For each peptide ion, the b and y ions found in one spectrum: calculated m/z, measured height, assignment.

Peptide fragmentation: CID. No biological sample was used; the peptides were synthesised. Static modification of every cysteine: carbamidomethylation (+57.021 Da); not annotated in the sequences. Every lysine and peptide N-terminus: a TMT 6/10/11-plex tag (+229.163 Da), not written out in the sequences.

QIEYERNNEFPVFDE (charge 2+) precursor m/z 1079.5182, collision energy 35
358.229;35 (b1), 410.156;35 (y3), 471.313;53 (b2), 600.355;88 (b3), 606.277;158 (y5), 638.828;35 (b8++), 703.349;228 (b9++), 753.345;53 (y6), 763.419;88 (b4), 776.883;298 (b10++),
825.410;193 (b11++), 844.365;53 (y13++), 874.944;350 (b12++), 882.388;70 (y7), 892.461;88 (b5), 900.907;70 (y14++), 948.478;315 (b13++), 996.431;35 (y8), 1005.992;614 (b14++), 1048.562;999 (b6),
1162.605;18 (b7), 1266.575;53 (y10), 1276.648;35 (b8), 1395.618;18 (y11), 1405.691;158 (b9), 1552.759;175 (b10), 1558.681;70 (y12), 1687.724;35 (y13), 1800.807;35 (y14)

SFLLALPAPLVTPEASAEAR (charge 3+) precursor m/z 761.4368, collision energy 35
317.202;20 (b1), 415.704;30 (y8++), 446.236;10 (y4), 464.271;80 (b2), 533.268;20 (y5), 572.304;10 (y11++), 577.355;180 (b3), 604.305;20 (y6), 620.830;310 (y12++), 656.349;20 (y13++),
690.439;999 (b4), 704.875;350 (y14++), 733.348;210 (y7), 796.936;20 (y16++), 830.400;160 (y8), 874.560;240 (b6), 910.020;10 (y18++), 931.448;120 (y9), 1030.516;40 (y10), 1042.650;120 (b8),
1240.653;90 (y12), 1408.743;20 (y14)

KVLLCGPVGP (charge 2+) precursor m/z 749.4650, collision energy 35
369.213;20 (y4), 426.235;20 (y5), 536.851;100 (b5++), 565.362;300 (b6++), 586.265;30 (y6), 587.428;60 (b1), 613.888;70 (b7++), 663.423;999 (b8++), 686.497;40 (b2), 691.933;959 (b9++),
699.349;50 (y7), 799.581;60 (b3), 911.502;20 (y9), 912.665;110 (b4), 1072.695;60 (b5), 1129.717;90 (b6), 1325.838;10 (b8)

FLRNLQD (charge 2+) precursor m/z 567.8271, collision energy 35
262.103;36 (y2), 377.239;120 (b1), 380.737;325 (b4++), 437.279;180 (b5++), 489.230;60 (y4), 490.323;180 (b2), 501.308;999 (b6++), 645.331;60 (y5), 646.424;84 (b3), 758.416;132 (y6),
760.467;36 (b4), 873.551;72 (b5)

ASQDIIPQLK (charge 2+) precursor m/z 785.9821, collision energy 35
301.207;40 (b1), 376.276;160 (y1), 388.239;30 (b2), 489.360;80 (y2), 516.298;30 (b3), 617.418;20 (y3), 631.325;500 (b4), 714.471;999 (y4), 744.409;310 (b5), 827.555;140 (y5),
857.493;689 (b6), 940.639;290 (y6), 954.546;10 (b7), 1055.666;50 (y7), 1082.604;40 (b8), 1183.725;20 (y8), 1195.688;100 (b9), 1270.757;50 (y9)

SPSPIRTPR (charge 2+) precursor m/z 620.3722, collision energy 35
175.119;20 (y1), 272.172;40 (y2), 317.202;120 (b1), 373.219;30 (y3), 414.255;20 (b2), 434.266;60 (b6++), 462.275;80 (y8++), 484.790;50 (b7++), 501.287;110 (b3), 529.320;30 (y4),
533.316;170 (b8++), 598.340;999 (b4), 711.424;30 (b5), 739.457;20 (y6), 826.489;20 (y7), 867.525;40 (b6), 923.542;100 (y8), 968.573;30 (b7), 1065.625;90 (b8)

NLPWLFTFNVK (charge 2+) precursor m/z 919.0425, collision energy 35
344.213;340 (b1), 376.276;150 (y1), 457.297;480 (b2), 475.344;80 (y2), 554.350;40 (b3), 589.387;130 (y3), 690.898;10 (y9++), 736.456;150 (y4), 740.429;190 (b4), 747.440;30 (y10++),
837.503;280 (y5), 853.513;260 (b5), 984.572;410 (y6), 1000.582;160 (b6), 1097.656;180 (y7), 1101.629;80 (b7), 1248.698;40 (b8), 1283.735;80 (y8), 1362.741;100 (b9), 1380.788;999 (y9),
1461.809;90 (b10), 1493.872;80 (y10)

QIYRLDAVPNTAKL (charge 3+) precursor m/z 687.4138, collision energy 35
395.742;60 (b4++), 436.774;70 (y6++), 471.313;20 (b2), 486.308;20 (y7++), 489.360;90 (y2), 509.798;999 (b6++), 521.827;60 (y8++), 545.316;140 (b7++), 560.397;100 (y3), 579.340;20 (y9++),
594.851;340 (b8++), 634.376;110 (b3), 635.882;40 (y10++), 643.377;390 (b9++), 661.445;110 (y4), 700.398;60 (b10++), 713.933;20 (y11++), 750.922;20 (b11++), 775.488;70 (y5), 786.441;60 (b12++),
790.477;20 (b4), 795.464;30 (y12++), 852.006;10 (y13++), 872.540;430 (y6), 903.561;20 (b5), 971.609;40 (y7), 1018.588;30 (b6), 1042.646;210 (y8), 1089.625;40 (b7), 1188.694;140 (b8)

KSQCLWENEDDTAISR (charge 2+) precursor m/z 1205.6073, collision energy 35
375.235;53 (y3), 510.733;26 (y9++), 547.320;999 (y5), 587.428;210 (b1), 662.347;500 (y6), 668.294;105 (y11++), 674.460;79 (b2), 752.903;53 (b8++), 777.374;210 (y7), 802.519;210 (b3),
804.852;53 (y13++), 817.424;184 (b9++), 874.938;131 (b10++), 906.416;53 (y8), 912.397;105 (y15++), 932.451;105 (b11++), 962.549;79 (b4), 982.975;237 (b12++), 1018.493;237 (b13++), 1020.459;315 (y9),
1075.035;105 (b14++), 1075.633;263 (b5), 1118.551;237 (b15++), 1149.502;263 (y10), 1261.713;105 (b6), 1335.581;315 (y11), 1390.755;315 (b7), 1448.665;105 (y12), 1504.798;26 (b8), 1608.696;26 (y13),
1633.841;237 (b9), 1736.754;79 (y14), 1748.868;946 (b10), 1823.786;237 (y15), 1863.895;815 (b11)

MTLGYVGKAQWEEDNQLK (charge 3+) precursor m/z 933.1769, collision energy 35
361.211;100 (b1), 376.276;471 (y1), 423.748;14 (y5++), 462.258;114 (b2), 489.360;100 (y2), 575.342;86 (b3), 617.418;71 (y3), 632.364;185 (b4), 645.830;143 (y8++), 654.891;200 (b8++),
690.410;171 (b9++), 709.859;157 (y9++), 731.461;485 (y4), 745.378;128 (y10++), 754.439;500 (b10++), 795.427;200 (b5), 846.488;257 (y5), 847.479;243 (b11++), 894.496;285 (b6), 912.000;999 (b12++),
951.517;71 (b7), 952.518;214 (y12++), 975.531;200 (y6), 976.521;257 (b13++), 1002.052;185 (y13++), 1034.035;885 (b14++), 1083.583;214 (y14++), 1091.056;128 (b15++), 1104.573;157 (y7), 1112.094;328 (y15++),
1155.085;171 (b16++), 1168.636;157 (y16++), 1211.627;171 (b17++), 1219.160;385 (y17++), 1290.653;171 (y8), 1308.775;57 (b8), 1379.812;43 (b9), 1418.711;300 (y9), 1489.748;143 (y10), 1507.871;43 (b10),
1693.950;29 (b11), 1904.028;14 (y12)

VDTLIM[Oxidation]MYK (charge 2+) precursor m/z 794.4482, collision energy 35
329.239;183 (b1), 376.276;682 (y1), 444.266;999 (b2), 539.339;283 (y2), 545.313;250 (b3), 630.332;83 (y8++), 658.397;500 (b4), 670.380;300 (y3), 771.481;782 (b5), 817.415;216 (y4),
918.517;183 (b6), 930.499;216 (y5), 1043.583;183 (y6), 1049.557;133 (b7), 1144.631;583 (y7), 1212.621;216 (b8), 1259.658;283 (y8)

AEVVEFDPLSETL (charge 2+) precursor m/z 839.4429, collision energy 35
430.250;20 (b2), 529.318;50 (b3), 628.387;130 (b4), 659.361;120 (y6), 757.429;70 (b5), 774.388;999 (y7), 904.498;140 (b6), 921.456;30 (y8), 1019.525;180 (b7), 1050.499;90 (y9),
1149.567;20 (y10), 1229.661;70 (b9), 1248.636;10 (y11), 1316.694;20 (b10), 1377.678;10 (y12), 1445.736;20 (b11)

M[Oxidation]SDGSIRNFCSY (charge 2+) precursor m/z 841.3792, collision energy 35
377.206;20 (b1), 429.144;20 (y3), 464.238;30 (b2), 496.755;10 (b7++), 553.777;20 (b8++), 579.265;380 (b3), 627.311;20 (b9++), 636.286;10 (b4), 653.280;10 (y11++), 690.255;10 (y5),
707.326;60 (b10++), 723.318;20 (b5), 750.842;190 (b11++), 846.356;20 (y6), 959.440;20 (y7), 992.503;20 (b7), 1046.472;10 (y8), 1103.494;999 (y9), 1218.521;40 (y10), 1305.553;70 (y11)